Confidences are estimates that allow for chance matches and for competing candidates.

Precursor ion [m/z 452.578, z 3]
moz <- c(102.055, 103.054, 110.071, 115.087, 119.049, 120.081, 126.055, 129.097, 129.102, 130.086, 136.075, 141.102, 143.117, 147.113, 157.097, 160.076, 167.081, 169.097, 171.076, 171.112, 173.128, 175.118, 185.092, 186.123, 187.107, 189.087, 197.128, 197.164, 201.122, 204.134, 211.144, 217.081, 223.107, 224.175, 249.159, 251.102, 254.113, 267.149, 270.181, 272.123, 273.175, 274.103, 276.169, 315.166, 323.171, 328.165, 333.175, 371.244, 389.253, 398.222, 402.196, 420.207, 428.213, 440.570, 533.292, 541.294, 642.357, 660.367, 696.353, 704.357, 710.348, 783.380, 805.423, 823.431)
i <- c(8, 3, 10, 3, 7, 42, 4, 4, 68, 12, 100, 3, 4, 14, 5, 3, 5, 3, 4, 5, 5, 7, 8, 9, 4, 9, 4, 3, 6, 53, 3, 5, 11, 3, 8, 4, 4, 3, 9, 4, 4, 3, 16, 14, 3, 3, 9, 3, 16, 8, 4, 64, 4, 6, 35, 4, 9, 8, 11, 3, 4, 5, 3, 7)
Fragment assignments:
102.06 → Imm-E
120.08 → Imm-F
129.10 → y1-H2O
130.09 → y1-NH3
136.08 → Imm-Y
147.11 → y1
157.10 → internal-PS-CO
167.08 → internal-PS-H2O
173.13 → internal-IS-CO
185.09 → internal-PS
186.12 → b3-H2O^2
187.11 → y2-NH3
189.09 → internal-SE-CO
201.12 → internal-IS
204.13 → y2
211.14 → internal-IP
217.08 → internal-SE
223.11 → internal-SY-CO
251.10 → internal-SY
254.11 → internal-PSS-H2O
267.15 → y5^2
272.12 → internal-PSS
274.10 → internal-SEG
276.17 → b2
315.17 → y3-H2O
333.18 → y3
371.24 → b3-H2O
389.25 → b3
402.20 → y4-H2O
420.21 → y4
533.29 → y5
642.36 → b6-H2O
660.37 → b6
696.35 → y6
783.38 → y7
805.42 → b7-H2O
823.43 → b7
Ranking: {"FKIPSSYISEGK": "secure"}
Modified residues: none
Chemical formula: C63H98N14O19
Monoisotopic mass: 1354.7133 Da
Neutral mass: 1354.712 Da
Stretches of unproven order: F1-K2, P4-S5

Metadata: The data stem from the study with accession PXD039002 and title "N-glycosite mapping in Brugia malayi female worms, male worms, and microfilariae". Sample source (organism): Brugia malayi. Sample details: material: whole worms; time: adult male; treatment: PNGase F deglycosylation in 18O water; extract: total tryptic peptides (no enrichment). Protein cleavage by trypsin. Data acquired on Q Exactive.